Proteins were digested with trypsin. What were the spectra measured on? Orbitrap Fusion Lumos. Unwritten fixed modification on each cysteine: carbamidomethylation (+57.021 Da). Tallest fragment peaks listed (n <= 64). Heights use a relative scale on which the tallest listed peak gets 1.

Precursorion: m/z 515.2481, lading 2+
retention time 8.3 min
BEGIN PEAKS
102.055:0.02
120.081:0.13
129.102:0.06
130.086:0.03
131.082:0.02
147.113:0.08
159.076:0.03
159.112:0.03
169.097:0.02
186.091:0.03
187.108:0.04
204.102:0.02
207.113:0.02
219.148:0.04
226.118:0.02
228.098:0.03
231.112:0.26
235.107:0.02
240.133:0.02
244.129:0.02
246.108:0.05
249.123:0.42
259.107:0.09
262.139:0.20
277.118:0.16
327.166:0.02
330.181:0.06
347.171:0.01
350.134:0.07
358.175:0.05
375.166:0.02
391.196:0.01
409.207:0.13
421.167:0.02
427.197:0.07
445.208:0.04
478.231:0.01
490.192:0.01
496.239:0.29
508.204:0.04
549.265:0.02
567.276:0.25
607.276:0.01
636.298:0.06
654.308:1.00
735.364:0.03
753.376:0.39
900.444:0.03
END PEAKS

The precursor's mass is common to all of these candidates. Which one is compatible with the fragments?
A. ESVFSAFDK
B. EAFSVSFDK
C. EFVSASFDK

C: EFVSASFDK.

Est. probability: 99%
Ions assigned: {"147.113": "y1", "262.139": "y2", "409.207": "y3", "496.239": "y4", "567.276": "y5", "654.308": "y6", "753.376": "y7", "900.444": "y8", "277.118": "b2", "129.102": "y1-H2O", "130.086": "y1-NH3", "244.129": "y2-H2O", "391.196": "y3-H2O", "478.231": "y4-H2O", "549.265": "y5-H2O", "636.298": "y6-H2O", "735.364": "y7-H2O", "259.107": "b2-H2O", "358.175": "b3-H2O", "445.208": "b4-H2O", "102.055": "a1", "249.123": "a2", "131.082": "int SA-CO", "159.076": "int SA", "159.112": "int VS-CO", "169.097": "int VS-H2O", "187.108": "int VS", "207.113": "int SF-CO", "228.098": "int SAS-H2O", "235.107": "int SF", "246.108": "int SAS", "350.134": "int SFD", "120.081": "F immonium"}